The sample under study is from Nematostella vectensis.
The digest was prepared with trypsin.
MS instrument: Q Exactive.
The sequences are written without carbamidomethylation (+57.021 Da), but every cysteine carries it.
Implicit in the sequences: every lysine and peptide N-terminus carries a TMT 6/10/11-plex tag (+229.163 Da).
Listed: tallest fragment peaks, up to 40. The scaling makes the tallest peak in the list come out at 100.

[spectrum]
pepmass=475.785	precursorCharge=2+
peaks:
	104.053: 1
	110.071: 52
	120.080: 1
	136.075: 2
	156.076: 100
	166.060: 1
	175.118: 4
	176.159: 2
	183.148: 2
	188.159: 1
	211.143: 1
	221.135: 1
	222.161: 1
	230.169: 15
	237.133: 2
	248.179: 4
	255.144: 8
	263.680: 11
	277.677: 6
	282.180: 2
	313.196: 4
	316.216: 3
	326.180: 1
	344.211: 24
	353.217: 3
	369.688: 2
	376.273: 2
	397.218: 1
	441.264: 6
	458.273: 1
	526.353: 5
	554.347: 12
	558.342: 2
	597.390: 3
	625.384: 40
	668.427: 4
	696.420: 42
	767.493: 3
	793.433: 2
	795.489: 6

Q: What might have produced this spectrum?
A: NPIAAVH
Confidence: 0.99
Not ruled out: none

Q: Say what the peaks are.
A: imm H = 110.071 | y1 = 156.076 | int(PI-CO) = 183.148 | int(PI) = 211.143 | whole tag = 230.169 | y2-H2O = 237.133 | y2 = 255.144 | int(PIA) = 282.180 | a1 = 316.216 | y3 = 326.180 | b1 = 344.211 | int(PIAA) = 353.217 | y4 = 397.218 | b2 = 441.264 | a3 = 526.353 | b3 = 554.347 | a4 = 597.390 | b4 = 625.384 | a5 = 668.427 | b5 = 696.420 | a6 = 767.493 | b6 = 795.489

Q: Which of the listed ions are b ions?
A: b1, b2, b3, b4, b5 and b6.

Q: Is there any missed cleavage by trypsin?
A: Zero missed sites.